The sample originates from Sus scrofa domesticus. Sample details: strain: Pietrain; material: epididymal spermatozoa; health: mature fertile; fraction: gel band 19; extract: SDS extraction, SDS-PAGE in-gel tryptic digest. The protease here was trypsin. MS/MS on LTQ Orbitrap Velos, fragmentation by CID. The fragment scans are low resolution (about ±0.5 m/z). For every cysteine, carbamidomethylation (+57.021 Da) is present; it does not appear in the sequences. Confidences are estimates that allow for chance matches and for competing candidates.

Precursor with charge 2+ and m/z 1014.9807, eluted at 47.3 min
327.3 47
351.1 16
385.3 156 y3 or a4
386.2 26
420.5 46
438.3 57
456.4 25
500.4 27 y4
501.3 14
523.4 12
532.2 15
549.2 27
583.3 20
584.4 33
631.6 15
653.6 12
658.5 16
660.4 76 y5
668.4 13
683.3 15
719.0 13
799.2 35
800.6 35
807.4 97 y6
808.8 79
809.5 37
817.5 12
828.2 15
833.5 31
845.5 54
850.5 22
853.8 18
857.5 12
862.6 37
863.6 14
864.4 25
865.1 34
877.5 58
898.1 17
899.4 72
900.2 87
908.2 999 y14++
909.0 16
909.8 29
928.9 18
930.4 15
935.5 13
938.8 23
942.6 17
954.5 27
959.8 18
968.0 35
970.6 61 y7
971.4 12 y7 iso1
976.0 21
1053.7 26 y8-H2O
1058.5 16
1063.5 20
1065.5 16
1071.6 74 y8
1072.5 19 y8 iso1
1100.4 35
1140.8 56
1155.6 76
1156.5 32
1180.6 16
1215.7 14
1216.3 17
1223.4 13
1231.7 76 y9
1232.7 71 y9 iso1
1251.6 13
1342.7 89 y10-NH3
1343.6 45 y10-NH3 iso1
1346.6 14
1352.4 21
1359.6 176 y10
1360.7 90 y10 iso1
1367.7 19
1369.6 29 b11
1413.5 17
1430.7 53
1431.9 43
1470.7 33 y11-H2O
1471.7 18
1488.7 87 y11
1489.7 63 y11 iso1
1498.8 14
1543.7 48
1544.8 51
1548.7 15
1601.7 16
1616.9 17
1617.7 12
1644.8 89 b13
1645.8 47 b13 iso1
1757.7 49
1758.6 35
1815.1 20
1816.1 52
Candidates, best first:
#1 TIPTKEQCTYFCDLPR | high
Chemical formula: C88H137N23O28S2
Calculated monoisotopic mass: 2027.9445 Da
Share of listed intensity explained: 53%
Bond coverage: 10 of 15
Order taken from the database: T1-I2, P3-K5, L14-R16